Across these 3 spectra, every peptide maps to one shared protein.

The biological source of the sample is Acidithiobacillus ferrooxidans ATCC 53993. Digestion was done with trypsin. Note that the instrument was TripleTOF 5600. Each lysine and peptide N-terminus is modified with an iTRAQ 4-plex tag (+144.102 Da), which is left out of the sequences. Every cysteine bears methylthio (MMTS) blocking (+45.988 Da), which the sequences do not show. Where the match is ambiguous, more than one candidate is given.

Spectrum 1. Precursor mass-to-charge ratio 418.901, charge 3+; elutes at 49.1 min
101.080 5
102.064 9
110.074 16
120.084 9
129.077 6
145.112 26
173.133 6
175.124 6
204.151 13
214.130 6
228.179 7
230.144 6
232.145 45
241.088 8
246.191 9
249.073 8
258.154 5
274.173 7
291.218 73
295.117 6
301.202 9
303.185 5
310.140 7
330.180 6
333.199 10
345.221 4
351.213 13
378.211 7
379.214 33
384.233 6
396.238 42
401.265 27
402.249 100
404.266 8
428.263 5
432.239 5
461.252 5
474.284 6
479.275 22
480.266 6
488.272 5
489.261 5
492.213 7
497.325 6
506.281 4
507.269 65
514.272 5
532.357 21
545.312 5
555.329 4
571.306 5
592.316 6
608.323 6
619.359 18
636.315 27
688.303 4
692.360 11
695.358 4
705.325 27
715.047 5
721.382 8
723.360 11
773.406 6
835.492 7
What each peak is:
  291.218 y1 +K
  532.357 y3 +LQ
  232.145 b1 +S
  379.214 b2 +F
  507.269 b3 +Q
  636.315 b4 +E
  723.360 b5 +S
  401.265 y2-H2O
  402.249 y2-NH3
  489.261 b3-H2O
  705.325 b5-H2O
  204.151 a1
  351.213 a2
  479.275 a3
  608.323 a4
  695.358 a5
  492.213 internal FQES
  120.084 Imm-F
  145.112 whole tag
Suggested sequence: SFQESLQK
Certainty: 99%
Close rivals: none

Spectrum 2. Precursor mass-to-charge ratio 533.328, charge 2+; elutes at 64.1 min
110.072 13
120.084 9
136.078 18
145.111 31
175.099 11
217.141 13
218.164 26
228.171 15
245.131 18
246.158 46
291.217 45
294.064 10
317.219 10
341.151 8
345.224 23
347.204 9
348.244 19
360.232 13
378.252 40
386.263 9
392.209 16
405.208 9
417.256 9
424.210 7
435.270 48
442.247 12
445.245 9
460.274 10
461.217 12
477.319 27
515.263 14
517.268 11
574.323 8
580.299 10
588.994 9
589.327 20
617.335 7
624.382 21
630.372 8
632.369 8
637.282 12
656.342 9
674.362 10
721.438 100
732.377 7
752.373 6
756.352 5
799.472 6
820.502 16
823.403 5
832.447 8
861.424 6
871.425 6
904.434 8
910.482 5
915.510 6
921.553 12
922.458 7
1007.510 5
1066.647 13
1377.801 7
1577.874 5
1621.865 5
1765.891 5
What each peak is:
  291.217 y1 +K
  378.252 y2 +S
  477.319 y3 +V
  624.382 y4 +F
  721.438 y5 +P
  820.502 y6 +V
  246.158 b1 +T
  345.224 b2 +V
  360.232 y2-H2O
  218.164 a1
  120.084 Imm-F
Suggested sequence: TVPFVSK
Certainty: 99%
Close rivals: none

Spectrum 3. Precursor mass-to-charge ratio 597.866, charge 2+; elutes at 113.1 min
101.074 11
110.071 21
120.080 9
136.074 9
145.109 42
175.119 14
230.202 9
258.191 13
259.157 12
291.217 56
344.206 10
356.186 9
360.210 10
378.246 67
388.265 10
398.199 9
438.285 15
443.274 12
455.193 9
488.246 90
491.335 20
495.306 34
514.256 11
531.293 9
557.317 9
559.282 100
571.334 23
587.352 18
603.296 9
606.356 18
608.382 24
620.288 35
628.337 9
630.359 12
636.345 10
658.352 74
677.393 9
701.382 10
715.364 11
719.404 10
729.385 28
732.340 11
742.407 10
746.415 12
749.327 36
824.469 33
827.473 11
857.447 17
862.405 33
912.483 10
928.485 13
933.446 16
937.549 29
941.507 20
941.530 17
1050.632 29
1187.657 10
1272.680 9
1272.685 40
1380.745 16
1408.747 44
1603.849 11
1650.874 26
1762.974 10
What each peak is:
  291.217 y1 +K
  438.285 y2 +F
  495.306 y3 +G
  608.382 y4 +L
  824.469 y6 +SE
  937.549 y7 +L
  258.191 b1 +I
  587.352 b4 +LSE
  360.210 y5-H2O++
  230.202 a1
  120.080 Imm-F
  145.109 whole tag
Suggested sequence: ILSELGFK
Certainty: 99%
Close rivals: none
Likely co-fragmented peptide: VEDAVAQALEMGQER (3+, m/z 597.31): y1 175.119, b3 488.246, b4 559.282, y5 620.288, b5 658.352, y6 749.327, b7 857.447, y7 862.405, b8 928.485, y8 933.446

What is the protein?
Carbamoyl phosphate synthase large chain (carB, A0A2W1K5Q4).

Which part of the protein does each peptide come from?
SFQESLQK (389-396), TVPFVSK (848-854), ILSELGFK (962-969).

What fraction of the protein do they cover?
Covered: 23 of 1079 residues = 2%.